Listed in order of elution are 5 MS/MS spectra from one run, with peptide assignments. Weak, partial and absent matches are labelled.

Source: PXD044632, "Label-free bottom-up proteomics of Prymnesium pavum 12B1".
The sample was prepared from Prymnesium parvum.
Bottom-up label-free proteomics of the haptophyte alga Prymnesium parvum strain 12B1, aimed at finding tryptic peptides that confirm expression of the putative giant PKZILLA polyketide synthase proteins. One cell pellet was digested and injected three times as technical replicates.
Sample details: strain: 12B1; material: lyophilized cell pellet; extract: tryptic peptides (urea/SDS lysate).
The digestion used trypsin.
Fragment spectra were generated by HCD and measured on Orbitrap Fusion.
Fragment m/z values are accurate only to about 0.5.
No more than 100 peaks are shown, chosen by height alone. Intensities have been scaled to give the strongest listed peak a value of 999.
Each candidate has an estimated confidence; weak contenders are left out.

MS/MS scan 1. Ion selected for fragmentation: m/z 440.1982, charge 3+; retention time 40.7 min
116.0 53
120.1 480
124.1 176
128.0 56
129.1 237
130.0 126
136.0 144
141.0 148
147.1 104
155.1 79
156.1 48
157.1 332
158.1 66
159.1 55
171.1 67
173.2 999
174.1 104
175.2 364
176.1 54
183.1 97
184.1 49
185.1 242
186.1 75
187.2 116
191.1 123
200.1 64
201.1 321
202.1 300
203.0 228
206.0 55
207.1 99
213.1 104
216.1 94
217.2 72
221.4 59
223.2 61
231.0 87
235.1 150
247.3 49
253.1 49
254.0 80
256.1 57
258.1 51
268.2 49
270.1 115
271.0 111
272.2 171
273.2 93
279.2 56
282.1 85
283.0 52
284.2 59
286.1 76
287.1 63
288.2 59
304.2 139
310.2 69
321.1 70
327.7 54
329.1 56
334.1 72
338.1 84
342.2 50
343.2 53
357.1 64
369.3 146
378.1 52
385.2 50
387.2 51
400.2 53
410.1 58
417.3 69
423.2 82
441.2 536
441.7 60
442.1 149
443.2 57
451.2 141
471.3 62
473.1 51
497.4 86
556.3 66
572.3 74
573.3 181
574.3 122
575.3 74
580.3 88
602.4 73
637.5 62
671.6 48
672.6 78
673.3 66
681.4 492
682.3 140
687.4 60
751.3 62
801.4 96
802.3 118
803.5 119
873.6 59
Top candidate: QEVEAENGSAER [more likely than not, 75%] / AEAAEAENAGEGAK picked at isotope +1 [less likely, 15%]
The evidence is split between these peptides.
Matched peaks (top candidate):
175.2 y1
157.1 y1-H2O
304.2 y2
258.1 b2

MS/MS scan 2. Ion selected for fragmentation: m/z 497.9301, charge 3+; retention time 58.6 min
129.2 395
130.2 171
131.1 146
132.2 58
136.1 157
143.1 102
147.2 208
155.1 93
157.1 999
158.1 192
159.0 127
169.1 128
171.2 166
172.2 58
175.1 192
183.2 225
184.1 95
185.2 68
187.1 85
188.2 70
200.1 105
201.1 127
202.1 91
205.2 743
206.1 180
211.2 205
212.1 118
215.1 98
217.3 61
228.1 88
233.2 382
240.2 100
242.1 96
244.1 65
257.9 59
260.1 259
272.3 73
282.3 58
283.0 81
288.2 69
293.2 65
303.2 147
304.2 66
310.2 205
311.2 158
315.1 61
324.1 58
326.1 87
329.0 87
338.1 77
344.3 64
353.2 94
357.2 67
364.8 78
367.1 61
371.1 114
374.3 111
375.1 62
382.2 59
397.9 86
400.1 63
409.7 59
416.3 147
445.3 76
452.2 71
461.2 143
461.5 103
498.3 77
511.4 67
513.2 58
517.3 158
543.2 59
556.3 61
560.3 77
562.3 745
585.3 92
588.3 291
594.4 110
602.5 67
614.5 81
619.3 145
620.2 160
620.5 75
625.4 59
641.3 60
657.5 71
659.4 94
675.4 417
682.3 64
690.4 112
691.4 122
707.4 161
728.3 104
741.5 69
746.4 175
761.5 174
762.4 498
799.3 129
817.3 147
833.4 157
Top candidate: KMGEAAASAITSNLK [almost certain, 99%]
Mods: none
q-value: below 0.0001
Matched peaks:
562.3 y5
675.4 y6
129.2 y1-H2O
588.3 b6 or y12++
260.1 b2 or y2
147.2 y1
746.4 y7 or b8
517.3 b5
833.4 y8
817.3 b9
461.2 y4
242.1 b2-H2O or y2-H2O
659.4 b7
357.2 y3-NH3
682.3 y14++
641.3 b7-H2O

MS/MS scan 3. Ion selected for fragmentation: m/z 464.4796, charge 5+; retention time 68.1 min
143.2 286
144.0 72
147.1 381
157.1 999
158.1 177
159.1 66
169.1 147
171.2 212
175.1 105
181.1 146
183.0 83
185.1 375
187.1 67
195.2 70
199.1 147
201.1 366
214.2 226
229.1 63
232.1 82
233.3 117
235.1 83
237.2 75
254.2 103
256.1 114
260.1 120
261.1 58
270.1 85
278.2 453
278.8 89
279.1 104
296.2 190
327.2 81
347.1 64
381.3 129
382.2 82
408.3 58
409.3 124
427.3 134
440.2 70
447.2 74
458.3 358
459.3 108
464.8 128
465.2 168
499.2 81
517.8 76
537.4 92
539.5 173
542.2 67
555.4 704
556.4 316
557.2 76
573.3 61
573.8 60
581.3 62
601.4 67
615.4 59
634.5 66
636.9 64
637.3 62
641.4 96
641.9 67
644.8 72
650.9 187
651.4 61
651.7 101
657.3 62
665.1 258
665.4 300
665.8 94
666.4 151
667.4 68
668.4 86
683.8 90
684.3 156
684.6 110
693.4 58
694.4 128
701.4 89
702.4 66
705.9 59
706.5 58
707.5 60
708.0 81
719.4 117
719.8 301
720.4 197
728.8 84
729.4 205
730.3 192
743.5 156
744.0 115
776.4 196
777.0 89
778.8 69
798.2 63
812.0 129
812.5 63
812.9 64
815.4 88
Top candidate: AAAIAPRPTAGLLRPAVHPPTIK [almost certain, 99%]
Mods: none
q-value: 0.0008
Matched peaks:
555.4 y5
278.2 y5++
147.1 y1
458.3 y4
556.4 y5 M+1
143.2 b2
214.2 b3
260.1 y2
459.3 y4 M+1
327.2 b4
651.4 b7

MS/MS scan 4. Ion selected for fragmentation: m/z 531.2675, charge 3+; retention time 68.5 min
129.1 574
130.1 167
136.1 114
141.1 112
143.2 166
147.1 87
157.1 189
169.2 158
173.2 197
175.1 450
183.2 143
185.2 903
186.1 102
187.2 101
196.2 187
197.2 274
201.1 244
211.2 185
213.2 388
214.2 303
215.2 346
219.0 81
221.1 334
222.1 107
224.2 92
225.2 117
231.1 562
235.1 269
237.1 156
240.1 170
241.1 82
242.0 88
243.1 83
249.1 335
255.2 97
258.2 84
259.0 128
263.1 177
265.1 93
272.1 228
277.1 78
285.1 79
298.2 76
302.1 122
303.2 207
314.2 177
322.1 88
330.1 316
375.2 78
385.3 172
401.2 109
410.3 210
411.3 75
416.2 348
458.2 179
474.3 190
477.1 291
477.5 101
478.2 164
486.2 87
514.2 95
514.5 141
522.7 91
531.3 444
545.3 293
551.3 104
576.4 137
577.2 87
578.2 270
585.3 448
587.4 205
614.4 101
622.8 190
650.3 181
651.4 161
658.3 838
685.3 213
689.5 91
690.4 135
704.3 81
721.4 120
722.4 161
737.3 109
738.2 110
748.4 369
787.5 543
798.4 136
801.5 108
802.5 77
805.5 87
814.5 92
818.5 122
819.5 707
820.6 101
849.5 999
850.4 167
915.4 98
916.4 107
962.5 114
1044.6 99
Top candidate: EFAAEEKELELQR [almost certain, 99%]
Mods: none
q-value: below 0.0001
Matched peaks:
658.3 y5 or y11++
787.5 y6
175.1 y1
416.2 y3
249.1 a2
330.1 b3-H2O or b6-H2O++
545.3 y4
303.2 y2
587.4 y9++
622.8 y10++
157.1 y1-H2O
458.2 y7++
401.2 b4-H2O
1044.6 y8
805.5 b7
285.1 y2-H2O
277.1 b2

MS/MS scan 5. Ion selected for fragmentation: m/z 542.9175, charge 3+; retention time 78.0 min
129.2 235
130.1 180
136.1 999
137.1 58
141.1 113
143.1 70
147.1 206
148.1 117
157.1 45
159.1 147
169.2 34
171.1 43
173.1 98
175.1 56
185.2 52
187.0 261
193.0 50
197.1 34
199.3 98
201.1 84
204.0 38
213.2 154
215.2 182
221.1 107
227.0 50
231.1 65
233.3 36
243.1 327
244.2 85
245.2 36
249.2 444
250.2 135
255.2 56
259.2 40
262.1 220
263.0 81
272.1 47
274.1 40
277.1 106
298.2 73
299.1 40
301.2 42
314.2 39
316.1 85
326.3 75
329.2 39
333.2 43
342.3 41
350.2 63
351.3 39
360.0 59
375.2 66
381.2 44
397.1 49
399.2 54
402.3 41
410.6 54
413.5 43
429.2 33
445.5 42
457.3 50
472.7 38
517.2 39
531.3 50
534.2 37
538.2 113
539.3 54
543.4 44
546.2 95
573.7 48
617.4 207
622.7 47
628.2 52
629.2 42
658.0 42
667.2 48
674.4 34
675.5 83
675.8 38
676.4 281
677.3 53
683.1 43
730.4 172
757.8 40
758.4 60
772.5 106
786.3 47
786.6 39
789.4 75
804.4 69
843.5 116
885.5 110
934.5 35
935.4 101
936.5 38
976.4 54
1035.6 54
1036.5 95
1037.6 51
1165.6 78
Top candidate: IYGEETMQHYLDK [almost certain, 99%]
Mods: none
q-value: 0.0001
Matched peaks:
136.1 immonium Y
249.2 a2
129.2 y1-H2O
262.1 y2
147.1 y1
538.2 y4
277.1 b2
316.1 b3-H2O
375.2 y3
539.3 y4 M+1
1035.6 y8
402.3 y6++
259.2 b2-H2O
675.8 y11++
934.5 y7